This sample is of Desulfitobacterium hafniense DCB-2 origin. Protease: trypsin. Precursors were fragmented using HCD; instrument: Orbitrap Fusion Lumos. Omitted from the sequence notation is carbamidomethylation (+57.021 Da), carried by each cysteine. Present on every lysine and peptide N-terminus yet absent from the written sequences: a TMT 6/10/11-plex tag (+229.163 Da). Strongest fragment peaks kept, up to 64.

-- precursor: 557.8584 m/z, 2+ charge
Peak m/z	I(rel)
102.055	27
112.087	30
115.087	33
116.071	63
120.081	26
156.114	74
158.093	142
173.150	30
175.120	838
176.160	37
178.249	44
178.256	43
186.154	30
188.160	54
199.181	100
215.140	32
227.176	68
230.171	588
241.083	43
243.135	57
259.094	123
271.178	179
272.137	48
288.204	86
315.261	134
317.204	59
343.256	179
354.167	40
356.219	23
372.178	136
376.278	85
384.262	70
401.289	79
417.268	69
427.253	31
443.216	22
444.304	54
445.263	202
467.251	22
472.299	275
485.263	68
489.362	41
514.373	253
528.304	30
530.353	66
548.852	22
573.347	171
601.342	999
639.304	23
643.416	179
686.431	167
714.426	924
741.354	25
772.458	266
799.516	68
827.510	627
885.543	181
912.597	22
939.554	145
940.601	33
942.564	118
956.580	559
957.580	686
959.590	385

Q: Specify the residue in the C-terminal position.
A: Arginine (R)

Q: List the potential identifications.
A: {"IEEILIR": "good, 95%", "LEELLLR": "speculative, 5%"}
The sequence fits with Ile and with Leu.

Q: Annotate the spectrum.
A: y1 +R 175.120, y2 +I 288.204, y3 +L 401.289, y4 +I 514.373, y5 +E 643.416, y6 +E 772.458, b1 +I 343.256, b2 +E 472.299, b3 +E 601.342, b4 +I 714.426, b5 +L 827.510, b6 +I 940.601, y1-NH3 158.093, y2-NH3 271.178, y3-NH3 384.262, a1 315.261, a2 444.304, a3 573.347, a4 686.431, a5 799.516, a6 912.597, p-H2O 2+ 548.852, IL-CO internal 199.181, EI-CO internal 215.140, IL internal 227.176, EE-H2O internal 241.083, EI internal 243.135, EE internal 259.094, EEI-H2O internal 354.167, EIL internal 356.219, EEI internal 372.178, EEIL internal 485.263, Imm-E 102.055, Imm-R-NH3 112.087, intact tag 230.171

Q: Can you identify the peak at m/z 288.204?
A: The ion y2 accounts for m/z 288.204: the last 2 residues (IR), charge 1+.

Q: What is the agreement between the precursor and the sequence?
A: The theoretical value, m/z 557.8553, yields a relative error of +5.6 ppm.

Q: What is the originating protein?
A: Formamidopyrimidine-DNA glycosylase (mutM, B8FU83), residues 23 to 29; the same sequence is also encoded elsewhere (other genes: 1).